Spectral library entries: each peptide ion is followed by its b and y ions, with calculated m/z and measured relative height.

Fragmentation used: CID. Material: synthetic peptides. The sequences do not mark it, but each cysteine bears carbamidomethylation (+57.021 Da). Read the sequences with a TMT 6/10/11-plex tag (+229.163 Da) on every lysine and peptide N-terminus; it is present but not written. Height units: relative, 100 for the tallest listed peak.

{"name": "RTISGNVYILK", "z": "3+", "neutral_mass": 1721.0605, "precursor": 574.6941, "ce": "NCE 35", "x": [560.819,489.360,376.276,561.840,479.288,602.444,617.361,429.753,618.382,765.507,673.903,957.568,1120.631,858.500,864.576,600.403,744.457,1122.672,1233.715,245.184,300.705,301.726,372.732,386.271,518.324], "rel_int": [100.0,86.0,66.0,65.0,51.0,49.0,42.0,40.0,38.0,30.0,19.0,13.0,10.0,8.0,4.0,2.0,2.0,2.0,2.0,1.0,1.0,1.0,1.0,1.0,1.0], "ion": ["b(8)++","y(2)","y(1)","y(8)++","b(7)++","y(3)","b(9)++","b(6)++","y(9)++","y(4)","b(10)++","b(7)","b(8)","b(6)","y(5)","b(3)","b(5)","y(8)","b(9)","y(2)++","b(3)++","y(3)++","b(5)++","b(1)","y(7)++"]}

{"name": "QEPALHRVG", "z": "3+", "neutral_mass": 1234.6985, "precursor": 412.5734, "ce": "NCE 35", "x": [487.271,468.268,375.224,655.361,581.352,234.638,291.180,331.209,531.306,358.229,326.698,652.389,768.445,749.442,439.746,453.256,175.108,584.324], "rel_int": [100.0,82.0,81.0,48.0,47.0,21.0,19.0,17.0,17.0,12.0,11.0,11.0,10.0,6.0,5.0,5.0,2.0,2.0], "ion": ["b(2)","y(4)","y(7)++","b(4)","y(5)","y(4)++","y(5)++","y(3)","b(7)++","b(1)","y(6)++","y(6)","b(5)","y(7)","y(8)++","b(6)++","y(2)","b(3)"]}

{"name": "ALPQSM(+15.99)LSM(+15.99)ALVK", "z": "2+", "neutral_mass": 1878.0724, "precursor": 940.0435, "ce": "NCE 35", "x": [414.291,301.207,376.276,873.470,1465.796,789.943,893.533], "rel_int": [100.0,50.0,50.0,50.0,50.0,25.0,25.0], "ion": ["b(2)","b(1)","y(1)","b(6)","y(11)","y(12)++","y(6)"]}